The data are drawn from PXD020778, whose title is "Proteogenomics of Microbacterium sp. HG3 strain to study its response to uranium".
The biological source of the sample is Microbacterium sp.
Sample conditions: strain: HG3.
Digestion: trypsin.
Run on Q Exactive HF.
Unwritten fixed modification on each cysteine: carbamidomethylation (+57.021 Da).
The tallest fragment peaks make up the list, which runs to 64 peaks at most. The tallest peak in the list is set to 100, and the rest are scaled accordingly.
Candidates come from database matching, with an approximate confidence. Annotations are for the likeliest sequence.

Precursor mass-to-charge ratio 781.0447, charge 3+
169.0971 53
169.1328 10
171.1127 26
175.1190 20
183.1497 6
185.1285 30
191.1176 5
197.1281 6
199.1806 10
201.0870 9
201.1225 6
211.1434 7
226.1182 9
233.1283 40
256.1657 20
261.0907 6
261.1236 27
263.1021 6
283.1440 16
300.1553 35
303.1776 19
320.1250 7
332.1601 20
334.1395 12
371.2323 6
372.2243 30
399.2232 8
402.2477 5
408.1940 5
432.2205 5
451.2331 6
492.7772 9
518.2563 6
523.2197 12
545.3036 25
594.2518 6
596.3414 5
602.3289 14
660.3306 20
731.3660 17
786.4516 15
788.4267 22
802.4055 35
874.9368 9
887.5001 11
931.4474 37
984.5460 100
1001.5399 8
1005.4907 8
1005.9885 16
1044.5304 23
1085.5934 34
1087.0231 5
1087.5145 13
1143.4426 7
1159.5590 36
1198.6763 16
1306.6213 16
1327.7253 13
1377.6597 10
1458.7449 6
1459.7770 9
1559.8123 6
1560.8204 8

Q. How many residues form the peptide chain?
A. It has 21 residues.

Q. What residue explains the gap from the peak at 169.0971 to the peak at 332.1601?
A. The interval measures 163.0630 and matches tyrosine (Y), residue mass 163.0633.

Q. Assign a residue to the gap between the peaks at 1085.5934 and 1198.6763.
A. Measured gap 113.0829 versus residue mass 113.0841: a match to leucine or isoleucine (L/I).

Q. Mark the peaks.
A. b(2) 169.10, y(1) 175.12, IEG internal 300.16, y(3) 303.18, FDG internal 320.13, b(3) 332.16, PYF internal 408.19, y(4) 432.22, y(9)++ 492.78, PYFD internal 523.22, y(5) 545.30, b(5) 594.25, y(6) 660.33, y(7) 788.43, y(8) 887.50, y(9) 984.55, y(18)++ 1005.49, y(18)++ M+1 1005.99, y(10) 1085.59, y(19)++ 1087.02, b(10) 1143.44, y(11) 1198.68, y(12) 1327.73, y(14) 1559.81, y(14) M+1 1560.82

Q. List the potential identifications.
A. APYFDGMTMELTPVKDIEGAR
Certainty: 0.99
Alternative assignments: n/a
Probably mixed in: LAAFDLEAEAENLR, charge 2, m/z 781.40; its peaks: b(2) 185.13, b(3) 256.17, y(3) 402.25, y(5) 602.33, y(6) 731.37, y(7) 802.41, y(8) 931.45, y(9) 1044.53, y(10) 1159.56, y(11) 1306.62, y(12) 1377.66